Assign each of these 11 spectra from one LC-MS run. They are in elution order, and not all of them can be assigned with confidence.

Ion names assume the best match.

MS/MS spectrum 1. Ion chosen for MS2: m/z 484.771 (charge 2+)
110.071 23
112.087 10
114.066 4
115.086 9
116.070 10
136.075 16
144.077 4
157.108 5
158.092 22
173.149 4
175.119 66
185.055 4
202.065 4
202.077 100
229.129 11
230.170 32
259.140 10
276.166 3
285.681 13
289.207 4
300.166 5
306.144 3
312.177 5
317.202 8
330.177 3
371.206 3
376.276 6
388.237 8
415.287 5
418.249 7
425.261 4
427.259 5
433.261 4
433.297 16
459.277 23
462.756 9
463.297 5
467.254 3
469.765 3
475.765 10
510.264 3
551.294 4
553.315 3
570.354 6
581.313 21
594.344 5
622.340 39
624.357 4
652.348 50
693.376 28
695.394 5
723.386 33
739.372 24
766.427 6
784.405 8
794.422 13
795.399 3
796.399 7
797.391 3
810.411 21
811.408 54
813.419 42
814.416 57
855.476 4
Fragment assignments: y1 +R at 175.119; y2 +T at 276.166; y4 +YA at 510.264; y6 +AA at 652.348; b1 +(tmt)-S at 317.202; b2 +A at 388.237; b3 +A at 459.277; b4 +Y at 622.340; b5 +A at 693.376; b6 +T at 794.422; y1-18 at 157.108; y1-17 at 158.092; y2-17 at 259.140; y3-17 at 330.177; a1 at 289.207; a4 at 594.344; a6 at 766.427; p-18^2 at 475.765; AAY internal at 306.144; imm(R-17) at 112.087; imm(Y) at 136.075; cleaved tag at 230.170
Peptide candidates:
1. (tmt)-SAAYATR, probability 0.98
PTMs: a TMT 6/10/11-plex tag on the N-terminus | Bond coverage: 6 of 6 | Neutral mass: 967.527 Da

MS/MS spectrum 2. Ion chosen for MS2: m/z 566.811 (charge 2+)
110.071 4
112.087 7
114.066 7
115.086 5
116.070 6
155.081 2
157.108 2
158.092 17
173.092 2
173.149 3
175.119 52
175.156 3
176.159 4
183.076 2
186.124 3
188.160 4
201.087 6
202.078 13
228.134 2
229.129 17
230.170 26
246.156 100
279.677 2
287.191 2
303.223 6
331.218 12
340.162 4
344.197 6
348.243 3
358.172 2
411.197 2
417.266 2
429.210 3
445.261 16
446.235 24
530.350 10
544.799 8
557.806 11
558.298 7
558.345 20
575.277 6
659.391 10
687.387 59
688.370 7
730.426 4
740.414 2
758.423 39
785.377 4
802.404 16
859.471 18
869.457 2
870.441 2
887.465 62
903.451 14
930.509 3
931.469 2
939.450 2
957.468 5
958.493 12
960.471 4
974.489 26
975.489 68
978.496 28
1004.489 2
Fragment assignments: y1 +R at 175.119; y2 +A at 246.156; y4 +AE at 446.235; y5 +E at 575.277; y7 +NI at 802.404; b1 +(tmt)-T at 331.218; b2 +N at 445.261; b3 +I at 558.345; b4 +E at 687.387; b5 +A at 758.423; b6 +E at 887.465; y1-18 at 157.108; y1-17 at 158.092; y2-17 at 229.129; y3-17 at 358.172; y4-17 at 429.210; y7-17 at 785.377; b5-18 at 740.414; b6-18 at 869.457; b6-17 at 870.441; a1 at 303.223; a2 at 417.266; a3 at 530.350; a4 at 659.391; a5 at 730.426; a6 at 859.471; p-18^2 at 557.806; p-17^2 at 558.298; EA-28 internal at 173.092; EA-18 internal at 183.076; EA internal at 201.087; NI internal at 228.134; imm(R-17) at 112.087; cleaved tag at 230.170
Peptide candidates:
1. (tmt)-TNIEAEAR, probability 0.80
2. (tmt)-TNLEAEAR, probability 0.15
These differ only by I and L, which have the same mass.
Neutral mass: 1131.607 Da

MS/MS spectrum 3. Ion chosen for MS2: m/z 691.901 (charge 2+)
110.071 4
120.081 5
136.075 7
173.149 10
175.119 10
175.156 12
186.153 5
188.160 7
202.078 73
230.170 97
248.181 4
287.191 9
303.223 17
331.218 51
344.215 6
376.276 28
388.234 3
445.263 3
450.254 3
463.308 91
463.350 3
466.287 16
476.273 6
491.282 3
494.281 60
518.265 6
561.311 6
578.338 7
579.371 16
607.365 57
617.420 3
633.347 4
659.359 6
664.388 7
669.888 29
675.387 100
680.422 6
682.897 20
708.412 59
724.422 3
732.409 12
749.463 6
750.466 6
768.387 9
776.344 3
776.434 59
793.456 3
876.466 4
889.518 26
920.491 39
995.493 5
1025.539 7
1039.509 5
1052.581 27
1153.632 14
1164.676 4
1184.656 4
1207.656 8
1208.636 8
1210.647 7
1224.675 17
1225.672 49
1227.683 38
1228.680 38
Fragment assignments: y1 +K(tmt) at 376.276; y2 +S at 463.308; y3 +D at 578.338; y4 +P at 675.387; y5 +T at 776.434; y6 +I at 889.518; y6^2 at 445.263; y7 +Y at 1052.581; b1 +(tmt)-T at 331.218; b2 +Y at 494.281; b3 +I at 607.365; b4 +T at 708.412; b6 +PD at 920.491; y3-17 at 561.311; b2-18 at 476.273; a1 at 303.223; a2 at 466.287; a3 at 579.371; a4 at 680.422; p-18^2 at 682.897; imm(Y) at 136.075; cleaved tag at 230.170
Peptide candidates:
1. (tmt)-TYITPDSK(tmt), probability 0.99
PTMs: a TMT 6/10/11-plex tag on the N-terminus and a TMT 6/10/11-plex tag on K8 | Bond coverage: 7 of 7 | Neutral mass: 1381.787 Da

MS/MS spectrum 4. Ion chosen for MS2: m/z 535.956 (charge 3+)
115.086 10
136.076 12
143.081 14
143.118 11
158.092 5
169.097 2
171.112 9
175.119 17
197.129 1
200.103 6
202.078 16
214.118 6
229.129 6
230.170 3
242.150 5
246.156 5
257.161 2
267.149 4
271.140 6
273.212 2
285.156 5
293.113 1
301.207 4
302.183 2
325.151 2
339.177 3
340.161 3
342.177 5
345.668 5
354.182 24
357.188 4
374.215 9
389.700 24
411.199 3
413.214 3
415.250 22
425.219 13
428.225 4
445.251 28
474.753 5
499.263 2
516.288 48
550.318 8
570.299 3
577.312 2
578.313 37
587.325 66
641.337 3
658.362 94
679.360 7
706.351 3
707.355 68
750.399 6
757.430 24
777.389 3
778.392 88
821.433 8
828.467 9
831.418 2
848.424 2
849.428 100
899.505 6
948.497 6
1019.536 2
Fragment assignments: y1 +R at 175.119; y2 +A at 246.156; y3 +Q at 374.215; y4 +A at 445.251; y5 +A at 516.288; y6 +A at 587.325; y7 +A at 658.362; y8 +V at 757.430; y9 +A at 828.467; y10 +A at 899.505; b1 +(tmt)-A at 301.207; b2 +N at 415.250; b3 +Y at 578.313; b4 +E at 707.355; b5 +A at 778.392; b6 +A at 849.428; b7 +V at 948.497; b8 +A at 1019.536; y1-17 at 158.092; y2-17 at 229.129; y3-17 at 357.188; y4-17 at 428.225; y5-17 at 499.263; y6-17 at 570.299; y7-17 at 641.337; b6-18 at 831.418; a1 at 273.212; a3 at 550.318; a4 at 679.360; a5 at 750.399; a6 at 821.433; AA-28 internal at 115.086; AA internal at 143.081; AV-28 internal at 143.118; AV internal at 171.112; AQ internal at 200.103; AAA internal at 214.118; AAV internal at 242.150; AAQ internal at 271.140; AAAA internal at 285.156; YE internal at 293.113; AAAQ internal at 342.177; imm(Y) at 136.076; cleaved tag at 230.170
Peptide candidates:
1. (tmt)-ANYEAAVAAAAQAR, probability 0.99
PTMs: a TMT 6/10/11-plex tag on the N-terminus | Bond coverage: 13 of 13 | Neutral mass: 1604.846 Da

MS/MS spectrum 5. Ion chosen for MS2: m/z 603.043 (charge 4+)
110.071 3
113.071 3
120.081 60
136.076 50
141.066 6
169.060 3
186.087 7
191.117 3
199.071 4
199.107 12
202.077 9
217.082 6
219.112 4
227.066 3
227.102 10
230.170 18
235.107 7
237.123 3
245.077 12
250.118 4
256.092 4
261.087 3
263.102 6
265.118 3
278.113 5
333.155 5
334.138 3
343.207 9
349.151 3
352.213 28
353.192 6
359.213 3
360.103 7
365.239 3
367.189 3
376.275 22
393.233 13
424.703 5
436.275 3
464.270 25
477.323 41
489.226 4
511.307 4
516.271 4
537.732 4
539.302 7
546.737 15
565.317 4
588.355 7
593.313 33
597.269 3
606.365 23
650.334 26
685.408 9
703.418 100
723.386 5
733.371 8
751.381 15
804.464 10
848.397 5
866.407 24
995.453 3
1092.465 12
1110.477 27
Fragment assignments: y1 +K(tmt) at 376.275; y2 +T at 477.323; y3 +E at 606.365; y4 +P at 703.418; y4^2 at 352.213; y5 +T at 804.464; b1 +(tmt)-Y at 393.233; b2 +A at 464.270; b3 +E at 593.313; b4 +G at 650.334; b5 +T at 751.381; b6 +D at 866.407; b7 +E at 995.453; b8 +D at 1110.477; y3-18 at 588.355; y4-18 at 685.408; y4-18^2 at 343.207; b5-18 at 733.371; b6-18 at 848.397; b8-18 at 1092.465; a1 at 365.239; a2 at 436.275; a3 at 565.317; a5 at 723.386; AN internal at 186.087; FA-28 internal at 191.117; TD-18 internal at 199.071; TP internal at 199.107; TD internal at 217.082; FA internal at 219.112; DE-18 internal at 227.066; PE internal at 227.102; DF-28 internal at 235.107; YT-28 internal at 237.123; DE internal at 245.077; NY-28 internal at 250.118; DF internal at 263.102; YT internal at 265.118; NY internal at 278.113; FAN internal at 333.155; DFA internal at 334.138; ANY internal at 349.151; DED internal at 360.103; imm(F) at 120.081; imm(Y) at 136.076; cleaved tag at 230.170
Peptide candidates:
1. (tmt)-YAEGTDEDFANYTPETK(tmt), probability 0.99
PTMs: a TMT 6/10/11-plex tag on the N-terminus and a TMT 6/10/11-plex tag on K17 | Bond coverage: 13 of 16 | Neutral mass: 2408.143 Da

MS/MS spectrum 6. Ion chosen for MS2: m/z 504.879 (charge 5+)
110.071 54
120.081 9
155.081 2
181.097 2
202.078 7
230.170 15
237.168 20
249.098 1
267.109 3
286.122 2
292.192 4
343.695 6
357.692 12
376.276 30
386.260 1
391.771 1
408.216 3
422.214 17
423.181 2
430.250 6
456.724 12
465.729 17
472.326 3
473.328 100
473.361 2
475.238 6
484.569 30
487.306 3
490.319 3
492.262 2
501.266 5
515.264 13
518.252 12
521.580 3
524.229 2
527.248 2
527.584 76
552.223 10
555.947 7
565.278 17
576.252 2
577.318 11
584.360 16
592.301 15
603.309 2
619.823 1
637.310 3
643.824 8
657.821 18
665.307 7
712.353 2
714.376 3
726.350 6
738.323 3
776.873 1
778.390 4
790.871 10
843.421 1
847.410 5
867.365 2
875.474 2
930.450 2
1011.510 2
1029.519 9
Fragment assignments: y1 +K(tmt) at 376.276; y2 +P at 473.328; y2^2 at 237.168; b2 +(tmt)-AE at 430.250; b3 +F at 577.318; b4 +H at 714.376; b4^2 at 357.692; b5 +E at 843.421; b5^2 at 422.214; b6 +S at 930.450; b6^2 at 465.729; b7 +V at 1029.519; b7^2 at 515.264; b9^2 +PG at 592.301; b10^2 +M at 657.821; b11^2 +H at 726.350; b11^3 at 484.569; b12^2 +E at 790.871; b12^3 at 527.584; b13^2 +I at 847.410; b13^3 at 565.278; y3-17 at 584.360; b6-18^2 at 456.724; b7-18 at 1011.510; PG internal at 155.081; HE-18 internal at 249.098; HE internal at 267.109; PGM internal at 286.122; PGMH internal at 423.181; PGMHE internal at 552.223; PGMHEI internal at 665.307; imm(H) at 110.071; imm(F) at 120.081; cleaved tag at 230.170
Peptide candidates:
1. (tmt)-AEFHESVPGMHEIIIQPK(tmt), probability 0.99
PTMs: a TMT 6/10/11-plex tag on the N-terminus and a TMT 6/10/11-plex tag on K18 | Bond coverage: 13 of 17 | Neutral mass: 2519.359 Da

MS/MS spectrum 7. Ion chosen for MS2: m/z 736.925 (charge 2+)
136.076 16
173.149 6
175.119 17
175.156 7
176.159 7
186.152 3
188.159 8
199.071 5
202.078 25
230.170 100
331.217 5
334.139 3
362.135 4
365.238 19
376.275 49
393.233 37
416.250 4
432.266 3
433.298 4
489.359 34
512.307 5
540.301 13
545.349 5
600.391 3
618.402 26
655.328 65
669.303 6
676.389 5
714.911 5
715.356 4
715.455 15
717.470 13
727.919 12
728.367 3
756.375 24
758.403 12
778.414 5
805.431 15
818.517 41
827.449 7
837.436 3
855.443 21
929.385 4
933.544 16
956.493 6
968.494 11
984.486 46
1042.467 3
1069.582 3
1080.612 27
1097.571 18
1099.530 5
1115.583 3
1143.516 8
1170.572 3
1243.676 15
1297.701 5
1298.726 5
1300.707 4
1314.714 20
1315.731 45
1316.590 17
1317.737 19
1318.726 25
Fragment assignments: y1 +K(tmt) at 376.275; y2 +I at 489.359; y3 +E at 618.402; y4 +V at 717.470; y5 +T at 818.517; y6 +D at 933.544; y7 +F at 1080.612; b1 +(tmt)-Y at 393.233; b2 +F at 540.301; b3 +D at 655.328; b4 +T at 756.375; b5 +V at 855.443; b6 +E at 984.486; b7 +I at 1097.571; y3-18 at 600.391; b5-18 at 837.436; a1 at 365.238; a2 at 512.307; a5 at 827.449; a6 at 956.493; a7 at 1069.582; p-18^2 at 727.919; imm(Y) at 136.076; cleaved tag at 230.170
Peptide candidates:
1. (tmt)-YFDTVEIK(tmt), probability 0.99
PTMs: a TMT 6/10/11-plex tag on the N-terminus and a TMT 6/10/11-plex tag on K8 | Bond coverage: 7 of 7 | Neutral mass: 1471.835 Da
Probably mixed in: (tmt)-TTLMEYMAER [z=2] - y1 at 175.119; b2 at 432.266; b3 at 545.349; y5 at 669.303; b4 at 676.389; b5 at 805.431; y7 at 929.385; b6 at 968.494; y8 at 1042.467; b7 at 1099.530; y9 at 1143.516; b8 at 1170.572

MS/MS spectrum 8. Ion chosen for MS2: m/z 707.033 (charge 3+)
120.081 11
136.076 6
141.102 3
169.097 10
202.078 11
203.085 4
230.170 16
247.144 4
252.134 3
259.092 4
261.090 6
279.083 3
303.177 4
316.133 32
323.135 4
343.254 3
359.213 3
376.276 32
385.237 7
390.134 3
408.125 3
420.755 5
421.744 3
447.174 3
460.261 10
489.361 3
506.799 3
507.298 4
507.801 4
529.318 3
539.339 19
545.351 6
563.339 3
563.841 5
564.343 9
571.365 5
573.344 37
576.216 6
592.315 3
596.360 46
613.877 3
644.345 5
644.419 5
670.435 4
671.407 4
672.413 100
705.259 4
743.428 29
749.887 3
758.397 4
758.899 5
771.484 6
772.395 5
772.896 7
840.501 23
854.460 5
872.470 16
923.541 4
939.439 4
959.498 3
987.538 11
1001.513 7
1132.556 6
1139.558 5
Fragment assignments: y1 +K(tmt) at 376.276; y2 +Y at 539.339; y3 +G at 596.360; y4 +F at 743.428; y5 +E at 872.470; y6 +E at 1001.513; y7 +M at 1132.556; b1 +(tmt)-E at 359.213; b2 +T at 460.261; b3 +I at 573.344; b4 +V at 672.413; b6 +PA at 840.501; b7 +M(ox) at 987.538; y5-18 at 854.460; b7-64 at 923.541; a3 at 545.351; a4 at 644.419; PA-28 internal at 141.102; PA internal at 169.097; EE internal at 259.092; ME internal at 261.090; M(ox)M internal at 279.083; PAM(ox) internal at 316.133; MEE internal at 390.134; M(ox)ME internal at 408.125; PAM(ox)M internal at 447.174; PAM(ox)ME internal at 576.216; PAM(ox)MEE internal at 705.259; imm(F) at 120.081; imm(Y) at 136.076; cleaved tag at 230.170
Peptide candidates:
1. (tmt)-ETIVPAM(ox)MEEFGYK(tmt), probability 0.99
PTMs: a TMT 6/10/11-plex tag on the N-terminus, oxidation on M7 and a TMT 6/10/11-plex tag on K14 | Bond coverage: 12 of 13 | Neutral mass: 2118.077 Da

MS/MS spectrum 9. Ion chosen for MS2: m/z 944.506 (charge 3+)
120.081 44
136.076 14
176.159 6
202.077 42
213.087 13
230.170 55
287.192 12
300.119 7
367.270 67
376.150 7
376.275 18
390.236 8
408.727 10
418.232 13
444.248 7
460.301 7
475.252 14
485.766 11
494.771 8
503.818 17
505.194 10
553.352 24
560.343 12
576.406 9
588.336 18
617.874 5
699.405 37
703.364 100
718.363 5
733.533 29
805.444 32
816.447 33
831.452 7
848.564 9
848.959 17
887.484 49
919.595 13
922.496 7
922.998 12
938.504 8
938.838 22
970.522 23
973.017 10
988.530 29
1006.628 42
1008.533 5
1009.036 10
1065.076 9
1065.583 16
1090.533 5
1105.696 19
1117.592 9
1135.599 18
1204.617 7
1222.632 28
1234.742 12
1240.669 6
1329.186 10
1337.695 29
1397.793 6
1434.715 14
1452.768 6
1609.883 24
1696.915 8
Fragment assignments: y1 +K(tmt) at 376.275; y2 +K(tmt) at 733.533; y2^2 at 367.270; y3 +D at 848.564; y4 +A at 919.595; y4^2 at 460.301; y5 +S at 1006.628; y5^2 at 503.818; y6 +V at 1105.696; y6^2 at 553.352; y7 +E at 1234.742; y7^2 at 617.874; y8 +Y at 1397.793; y8^2 at 699.405; y10 +PD at 1609.883; y10^2 at 805.444; y11 +S at 1696.915; y11^2 at 848.959; y12^2 +F at 922.496; y13^2 +T at 973.017; y14^2 +A at 1008.533; y15^2 +L at 1065.076; b1 +(tmt)-G at 287.192; b2 +M at 418.232; b3 +G at 475.252; b4 +I at 588.336; b5 +D at 703.364; b6 +L at 816.447; b7 +A at 887.484; b8 +T at 988.530; b9 +F at 1135.599; b10 +S at 1222.632; b12 +PD at 1434.715; b8-18 at 970.522; b9-18 at 1117.592; b10-18 at 1204.617; a2 at 390.236; a4 at 560.343; p-18^3 at 938.504; p-17^3 at 938.838; PD internal at 213.087; SPD internal at 300.119; PDY internal at 376.150; PDYE internal at 505.194; imm(F) at 120.081; imm(Y) at 136.076; cleaved tag at 230.170; y12^2 isotope at 922.998; y14^2 isotope at 1009.036; y15^2 isotope at 1065.583
Peptide candidates:
1. (tmt)-GMGIDLATFSPDYEVSADK(tmt)K(tmt), probability 0.99
PTMs: a TMT 6/10/11-plex tag on the N-terminus, a TMT 6/10/11-plex tag on K19 and a TMT 6/10/11-plex tag on K20 | Bond coverage: 18 of 19 | Neutral mass: 2830.496 Da

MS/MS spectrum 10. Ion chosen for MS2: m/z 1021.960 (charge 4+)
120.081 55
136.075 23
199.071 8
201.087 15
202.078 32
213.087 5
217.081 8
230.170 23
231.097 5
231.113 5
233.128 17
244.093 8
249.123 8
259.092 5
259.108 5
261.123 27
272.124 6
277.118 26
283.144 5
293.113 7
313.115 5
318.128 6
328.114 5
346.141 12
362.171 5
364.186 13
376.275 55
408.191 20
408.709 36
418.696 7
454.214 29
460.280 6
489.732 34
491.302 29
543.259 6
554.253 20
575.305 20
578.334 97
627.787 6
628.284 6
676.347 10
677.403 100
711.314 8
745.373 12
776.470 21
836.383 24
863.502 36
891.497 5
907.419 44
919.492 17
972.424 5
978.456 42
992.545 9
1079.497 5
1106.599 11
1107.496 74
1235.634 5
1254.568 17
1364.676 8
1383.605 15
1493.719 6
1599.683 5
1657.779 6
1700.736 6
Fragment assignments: y1 +K(tmt) at 376.275; y2 +D at 491.302; y3 +S at 578.334; y4 +V at 677.403; y5 +V at 776.470; y6 +S at 863.502; y7 +E at 992.545; y9 +EN at 1235.634; y10 +E at 1364.676; y11 +E at 1493.719; b2 +(tmt)-MV at 460.280; b3 +D at 575.305; b4 +T at 676.347; b5 +C(cam) at 836.383; b6 +A at 907.419; b7 +A at 978.456; b8 +E at 1107.496; b9 +F at 1254.568; b10 +E at 1383.605; b12 +SE at 1599.683; b13 +T at 1700.736; DT-18 internal at 199.071; AE internal at 201.087; ET-18 internal at 213.087; DT internal at 217.081; ET internal at 231.097; PY-28 internal at 233.128; EN internal at 244.093; EF-28 internal at 249.123; EE internal at 259.092; EF-18 internal at 259.108; PY internal at 261.123; AAE internal at 272.124; EF internal at 277.118; YE internal at 293.113; SET internal at 318.128; TPY internal at 362.171; PYF internal at 408.191; imm(F) at 120.081; imm(Y) at 136.075; cleaved tag at 230.170
Peptide candidates:
1. (tmt)-MVDTC(cam)AAEFESETPYFYGTYEEENESVVSDK(tmt), probability 0.99
PTMs: a TMT 6/10/11-plex tag on the N-terminus, carbamidomethylation on C5 and a TMT 6/10/11-plex tag on K31 | Bond coverage: 21 of 30 | Neutral mass: 4083.811 Da

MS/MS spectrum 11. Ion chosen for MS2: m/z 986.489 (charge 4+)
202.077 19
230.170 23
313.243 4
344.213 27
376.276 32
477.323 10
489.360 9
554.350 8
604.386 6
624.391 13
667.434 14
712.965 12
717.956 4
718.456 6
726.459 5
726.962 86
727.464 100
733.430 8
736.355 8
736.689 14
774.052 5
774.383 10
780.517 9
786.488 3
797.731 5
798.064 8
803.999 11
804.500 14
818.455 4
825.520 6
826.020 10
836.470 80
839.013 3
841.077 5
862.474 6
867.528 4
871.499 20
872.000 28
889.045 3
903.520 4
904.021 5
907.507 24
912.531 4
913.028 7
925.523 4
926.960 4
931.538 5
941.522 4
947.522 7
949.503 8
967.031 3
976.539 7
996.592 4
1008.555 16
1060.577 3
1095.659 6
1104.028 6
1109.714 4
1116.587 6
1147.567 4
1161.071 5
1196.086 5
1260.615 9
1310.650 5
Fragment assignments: y1 +K(tmt) at 376.276; y2 +I at 489.360; y3 +D at 604.386; y4 +E at 733.430; y5 +E at 862.474; y6 +S at 949.503; b17^2 at 1104.028; b17^3 at 736.355; b18^3 +L at 774.052; b19^2 +A at 1196.086; b19^3 at 797.731; b20^2 +E at 1260.615; y8-64 at 1147.567; cleaved tag at 230.170; b17^3 isotope at 736.689; b18^3 isotope at 774.383; b19^3 isotope at 798.064
Peptide candidates:
1. (tmt)-AYAHLEQENERPPSPEELAEVLDM(ox)SEEDIK(tmt), probability 0.90
PTMs: a TMT 6/10/11-plex tag on the N-terminus, oxidation on M24 and a TMT 6/10/11-plex tag on K30 | Bond coverage: 10 of 29 | Neutral mass: 3941.927 Da

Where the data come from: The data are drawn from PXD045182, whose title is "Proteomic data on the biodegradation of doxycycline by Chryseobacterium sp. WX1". The sample is from Chryseobacterium sp. P567. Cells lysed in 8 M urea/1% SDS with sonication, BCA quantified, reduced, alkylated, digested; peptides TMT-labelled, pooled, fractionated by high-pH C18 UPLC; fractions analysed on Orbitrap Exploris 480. Proteins were proteolysed with trypsin. Spectra were recorded on Orbitrap Exploris 480 using HCD fragmentation.